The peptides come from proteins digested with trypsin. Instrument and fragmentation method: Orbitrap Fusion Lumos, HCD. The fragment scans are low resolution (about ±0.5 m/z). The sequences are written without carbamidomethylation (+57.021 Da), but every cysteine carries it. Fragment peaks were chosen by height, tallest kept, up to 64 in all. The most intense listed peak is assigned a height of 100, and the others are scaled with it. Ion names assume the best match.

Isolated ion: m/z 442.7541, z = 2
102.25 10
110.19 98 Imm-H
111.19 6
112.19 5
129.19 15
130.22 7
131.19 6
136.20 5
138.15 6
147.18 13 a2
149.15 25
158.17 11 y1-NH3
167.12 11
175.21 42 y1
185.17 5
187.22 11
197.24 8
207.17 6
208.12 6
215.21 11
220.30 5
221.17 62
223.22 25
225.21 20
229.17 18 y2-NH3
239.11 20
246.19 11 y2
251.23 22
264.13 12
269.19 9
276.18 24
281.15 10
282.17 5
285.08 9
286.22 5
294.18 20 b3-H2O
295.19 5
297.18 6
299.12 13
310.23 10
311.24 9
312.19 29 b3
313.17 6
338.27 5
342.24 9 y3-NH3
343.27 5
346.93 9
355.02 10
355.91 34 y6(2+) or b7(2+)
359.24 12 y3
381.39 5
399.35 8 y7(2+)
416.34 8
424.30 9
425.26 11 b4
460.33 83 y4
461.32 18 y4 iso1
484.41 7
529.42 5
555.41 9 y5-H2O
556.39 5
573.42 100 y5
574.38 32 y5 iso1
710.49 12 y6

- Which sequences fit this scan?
  SSHLTLAR
Assignment confidence: 99%

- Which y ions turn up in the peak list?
  y1, y2, y3, y4, y5, y6 and y7.

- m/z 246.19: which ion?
  At m/z 246.19: y2, corresponding to the last 2 residues (AR), charge 1+.